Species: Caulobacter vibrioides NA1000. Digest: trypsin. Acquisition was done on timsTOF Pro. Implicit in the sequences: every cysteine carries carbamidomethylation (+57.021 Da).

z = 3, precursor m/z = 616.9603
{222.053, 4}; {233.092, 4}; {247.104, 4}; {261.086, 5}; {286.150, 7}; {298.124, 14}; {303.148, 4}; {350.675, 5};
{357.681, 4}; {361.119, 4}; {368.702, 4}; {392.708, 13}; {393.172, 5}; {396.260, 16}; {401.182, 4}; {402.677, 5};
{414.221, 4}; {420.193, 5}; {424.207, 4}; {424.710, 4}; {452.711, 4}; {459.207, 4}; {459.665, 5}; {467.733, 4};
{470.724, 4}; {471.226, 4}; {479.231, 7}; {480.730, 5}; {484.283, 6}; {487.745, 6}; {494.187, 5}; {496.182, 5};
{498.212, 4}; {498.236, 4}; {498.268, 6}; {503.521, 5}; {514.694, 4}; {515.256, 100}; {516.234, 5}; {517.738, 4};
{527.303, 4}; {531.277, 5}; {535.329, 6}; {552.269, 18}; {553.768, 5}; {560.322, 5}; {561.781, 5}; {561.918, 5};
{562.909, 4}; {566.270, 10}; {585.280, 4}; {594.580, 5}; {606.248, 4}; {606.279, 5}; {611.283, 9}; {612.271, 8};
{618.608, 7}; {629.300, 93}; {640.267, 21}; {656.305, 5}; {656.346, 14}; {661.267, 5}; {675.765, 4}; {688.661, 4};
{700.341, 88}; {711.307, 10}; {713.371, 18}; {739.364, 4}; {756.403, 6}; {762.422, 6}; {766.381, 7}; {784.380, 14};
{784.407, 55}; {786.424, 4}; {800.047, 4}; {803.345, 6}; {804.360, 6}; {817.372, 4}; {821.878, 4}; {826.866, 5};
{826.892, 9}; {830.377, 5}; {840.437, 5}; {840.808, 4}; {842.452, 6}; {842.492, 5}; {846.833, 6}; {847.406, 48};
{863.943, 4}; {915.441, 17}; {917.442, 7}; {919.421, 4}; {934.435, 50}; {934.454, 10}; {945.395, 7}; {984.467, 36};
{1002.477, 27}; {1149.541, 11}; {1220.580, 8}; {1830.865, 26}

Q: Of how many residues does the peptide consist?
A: Peptide length = 17 residues.

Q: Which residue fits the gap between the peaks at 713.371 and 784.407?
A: The interval measures 71.036 and matches alanine (A), residue mass 71.037.

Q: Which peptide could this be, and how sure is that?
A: {"KAPVMEGAMSFANPQDR": 0.99}

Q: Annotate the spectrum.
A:
515.256 y4
629.300 y5 +N
700.341 y6 +A
350.675 y6²⁺
847.406 y7 +F
424.207 y7²⁺
934.435 y8 +S
396.260 b4
527.303 b5 +M
656.346 b6 +E
713.371 b7 +G
784.407 b8 +A
392.708 b8²⁺
915.441 b9 +M
1002.477 b10 +S
1149.541 b11 +F
1220.580 b12 +A
401.182 y3-NH3
498.236 y4-NH3
612.271 y5-NH3
830.377 y7-NH3
459.207 y8-NH3²⁺
766.381 b8-H2O
984.467 b10-H2O
566.270 b11-H2O²⁺
611.283 prec-NH3³⁺
424.710 y7²⁺+i

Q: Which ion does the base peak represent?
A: It is y4 at m/z 515.256: the last 4 residues (PQDR), charge 1+.

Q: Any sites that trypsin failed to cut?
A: The number of missed sites is 1: after K1.